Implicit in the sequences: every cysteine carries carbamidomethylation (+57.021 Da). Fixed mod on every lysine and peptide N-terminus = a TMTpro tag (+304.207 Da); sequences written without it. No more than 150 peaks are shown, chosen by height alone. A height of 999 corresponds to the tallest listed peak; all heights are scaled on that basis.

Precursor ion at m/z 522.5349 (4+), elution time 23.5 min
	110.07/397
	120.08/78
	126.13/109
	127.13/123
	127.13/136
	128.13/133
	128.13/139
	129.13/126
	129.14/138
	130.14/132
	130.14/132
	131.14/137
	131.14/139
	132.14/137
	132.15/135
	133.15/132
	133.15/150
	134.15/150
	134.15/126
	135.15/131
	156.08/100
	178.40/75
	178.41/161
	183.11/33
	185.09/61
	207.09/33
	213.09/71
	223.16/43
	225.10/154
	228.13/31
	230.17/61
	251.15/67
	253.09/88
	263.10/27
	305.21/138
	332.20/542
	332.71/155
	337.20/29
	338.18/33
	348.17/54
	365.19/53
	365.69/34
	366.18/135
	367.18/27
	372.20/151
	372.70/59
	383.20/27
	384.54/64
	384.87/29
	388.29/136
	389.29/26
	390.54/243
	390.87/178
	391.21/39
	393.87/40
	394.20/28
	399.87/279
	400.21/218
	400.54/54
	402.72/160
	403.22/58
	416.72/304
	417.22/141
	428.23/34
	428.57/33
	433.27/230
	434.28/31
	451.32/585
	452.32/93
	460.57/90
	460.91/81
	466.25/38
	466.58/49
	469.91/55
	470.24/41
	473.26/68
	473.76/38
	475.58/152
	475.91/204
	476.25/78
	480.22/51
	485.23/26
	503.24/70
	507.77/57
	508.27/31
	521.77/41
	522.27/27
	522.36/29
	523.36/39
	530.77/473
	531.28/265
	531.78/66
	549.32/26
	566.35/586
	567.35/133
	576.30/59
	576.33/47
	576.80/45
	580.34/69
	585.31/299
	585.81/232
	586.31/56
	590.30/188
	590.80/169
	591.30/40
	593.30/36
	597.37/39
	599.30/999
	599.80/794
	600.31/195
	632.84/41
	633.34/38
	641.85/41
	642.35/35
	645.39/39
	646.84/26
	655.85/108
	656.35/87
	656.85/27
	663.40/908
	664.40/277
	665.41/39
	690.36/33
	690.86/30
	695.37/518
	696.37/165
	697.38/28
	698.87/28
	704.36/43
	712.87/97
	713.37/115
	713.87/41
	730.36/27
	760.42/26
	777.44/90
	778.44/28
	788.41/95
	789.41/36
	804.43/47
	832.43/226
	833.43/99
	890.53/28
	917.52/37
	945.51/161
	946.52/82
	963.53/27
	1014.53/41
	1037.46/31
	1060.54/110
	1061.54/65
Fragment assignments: 451.32 = y1+ | 566.35 = y2+ | 663.40 = y3+ | 332.20 = y3++ | 777.44 = y4+ | 890.53 = y5+ | 433.27 = b1+ | 580.34 = b2+ | 695.37 = b3+ | 832.43 = b4+ | 416.72 = b4++ | 945.51 = b5+ | 473.26 = b5++ | 1060.54 = b6+ | 530.77 = b6++ | 599.30 = b7++ | 399.87 = b7+++ | 655.85 = b8++ | 712.87 = b9++ | 475.58 = b9+++ | 549.32 = y2-NH3+ | 645.39 = y3-H2O+ | 760.42 = y4-NH3+ | 590.30 = b7-H2O++ | 646.84 = b8-H2O++ | 704.36 = b9-NH3++ | 804.43 = a4+ | 917.52 = a5+ | 185.09 = internal-PD-CO | 213.09 = internal-PD | 223.16 = internal-HL-CO | 225.10 = internal-DH-CO | 228.13 = internal-LN | 251.15 = internal-HL | 253.09 = internal-DH | 263.10 = internal-FD | 365.19 = internal-HLN | 366.18 = internal-DHL | 480.22 = internal-N(+0.98)HLN | 503.24 = internal-HLN(+0.98)H | 110.07 = Imm-H | 120.08 = Imm-F | 305.21 = intact tag | 126.13 = reporter | 127.13 = reporter | 127.13 = reporter | 128.13 = reporter | 128.13 = reporter | 129.13 = reporter | 129.14 = reporter | 130.14 = reporter | 130.14 = reporter | 131.14 = reporter | 131.14 = reporter | 132.14 = reporter | 132.15 = reporter | 133.15 = reporter | 133.15 = reporter | 134.15 = reporter | 134.15 = reporter | 135.15 = reporter | 332.71 = y3++ isotope | 367.18 = internal-DHL isotope | 400.21 = b7+++ isotope | 400.54 = b7+++ 2nd isotope | 417.22 = b4++ isotope | 434.28 = b1+ isotope | 452.32 = y1+ isotope | 473.76 = b5++ isotope | 475.91 = b9+++ isotope | 476.25 = b9+++ 2nd isotope | 531.28 = b6++ isotope | 531.78 = b6++ 2nd isotope | 567.35 = y2+ isotope | 590.80 = b7-H2O++ isotope | 591.30 = b7-H2O++ 2nd isotope | 599.80 = b7++ isotope | 600.31 = b7++ 2nd isotope | 656.35 = b8++ isotope | 656.85 = b8++ 2nd isotope | 664.40 = y3+ isotope | 665.41 = y3+ 2nd isotope | 696.37 = b3+ isotope | 697.38 = b3+ 2nd isotope | 713.37 = b9++ isotope | 713.87 = b9++ 2nd isotope | 778.44 = y4+ isotope | 833.43 = b4+ isotope | 946.52 = b5+ isotope | 1061.54 = b6+ isotope
Top hit: QFDHLN(+0.98)HLNPDK (99%)
Mods: deamidation on N6; Chemical formula: C81[13C]14H145N21[15N]4O27; Theoretical neutral mass: 2086.1093 Da; Error: +0.6 ppm; Source protein: Nucleobindin-2 (NUCB2, P80303); Residues the ladder does not order: none

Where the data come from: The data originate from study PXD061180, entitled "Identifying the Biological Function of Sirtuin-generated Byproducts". The sample was obtained from Homo sapiens. Digestion: trypsin. MS/MS on Orbitrap Fusion Lumos, fragmentation by HCD.